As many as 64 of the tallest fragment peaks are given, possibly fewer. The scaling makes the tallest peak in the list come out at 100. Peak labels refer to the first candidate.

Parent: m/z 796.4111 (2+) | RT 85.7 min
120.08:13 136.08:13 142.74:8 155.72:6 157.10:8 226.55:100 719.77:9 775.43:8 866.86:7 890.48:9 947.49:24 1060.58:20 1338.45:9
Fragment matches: 775.43 [y7] | 890.48 [y8 +D] | 947.49 [y9 +G] | 1060.58 [y10 +L] | 120.08 [imm F]
Call: TMGELLGDAFTPAIR
Confidence: strong
Also possible: none found
Formula: C70H114N18O22S
Intensity explained: 31%
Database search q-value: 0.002
From protein: nitric oxide dioxygenase (FOMPIDRAFT_1133164, S8DUY9)
Position in protein: 106-120
Measured neutral mass: 1590.808 Da
Specificity: one end was not made by the enzyme
Residues whose order the peaks leave open: T1-L5, A9-R15

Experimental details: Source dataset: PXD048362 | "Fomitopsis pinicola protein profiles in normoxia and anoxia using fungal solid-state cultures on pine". Taxon: Fomitopsis pinicola. Enzymatic digestion was performed using trypsin. Run on Orbitrap Exploris 480.